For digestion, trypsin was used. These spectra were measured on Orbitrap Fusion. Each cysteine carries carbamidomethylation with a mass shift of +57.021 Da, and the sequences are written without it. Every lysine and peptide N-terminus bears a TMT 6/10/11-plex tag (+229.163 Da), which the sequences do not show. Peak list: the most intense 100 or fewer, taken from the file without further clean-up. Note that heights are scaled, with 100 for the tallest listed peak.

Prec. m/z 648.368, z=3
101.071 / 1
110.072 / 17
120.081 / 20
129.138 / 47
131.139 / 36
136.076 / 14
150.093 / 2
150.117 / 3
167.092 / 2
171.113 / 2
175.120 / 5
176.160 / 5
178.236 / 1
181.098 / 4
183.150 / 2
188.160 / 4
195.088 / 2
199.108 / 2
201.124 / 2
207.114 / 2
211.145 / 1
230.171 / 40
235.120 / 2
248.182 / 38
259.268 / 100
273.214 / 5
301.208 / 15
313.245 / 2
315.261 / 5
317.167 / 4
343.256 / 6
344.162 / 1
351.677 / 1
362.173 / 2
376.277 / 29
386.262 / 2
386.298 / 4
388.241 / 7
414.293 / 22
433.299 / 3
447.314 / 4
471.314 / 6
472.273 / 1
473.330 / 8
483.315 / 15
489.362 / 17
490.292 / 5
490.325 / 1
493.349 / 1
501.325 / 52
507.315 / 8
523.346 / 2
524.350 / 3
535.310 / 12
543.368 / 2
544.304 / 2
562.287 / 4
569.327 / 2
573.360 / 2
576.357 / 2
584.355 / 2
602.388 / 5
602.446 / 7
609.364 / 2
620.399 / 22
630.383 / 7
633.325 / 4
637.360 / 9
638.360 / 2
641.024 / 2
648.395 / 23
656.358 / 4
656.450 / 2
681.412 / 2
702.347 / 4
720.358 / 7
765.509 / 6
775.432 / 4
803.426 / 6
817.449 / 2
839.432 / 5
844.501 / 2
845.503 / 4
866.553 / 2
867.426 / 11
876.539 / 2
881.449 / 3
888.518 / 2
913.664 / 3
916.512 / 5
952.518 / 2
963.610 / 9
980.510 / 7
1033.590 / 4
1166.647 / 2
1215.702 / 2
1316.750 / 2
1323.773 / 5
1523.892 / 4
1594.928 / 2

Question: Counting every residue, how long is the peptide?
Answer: The peptide is 14 residues long.

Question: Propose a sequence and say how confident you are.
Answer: AGM[Oxidation]GASFLPTYIIK
Certainty: fairly high, 90%
Next best: none found

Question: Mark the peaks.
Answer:
  120.081 imm F
  129.138 tag reporter
  131.139 tag reporter
  136.076 imm Y
  230.171 tag ion
  273.214 a1
  301.208 b1
  344.162 internal-PTY-H2O
  362.173 internal-PTY
  376.277 y1
  489.362 y2
  562.287 b4
  569.327 b5-CH4SO
  602.446 y3
  633.325 b5
  656.358 b6-CH4SO
  702.347 b6-H2O
  720.358 b6
  765.509 y4
  803.426 b7-CH4SO
  839.432 a7
  866.553 y5
  867.426 b7
  916.512 b8-CH4SO
  952.518 a8
  963.610 y6
  980.510 b8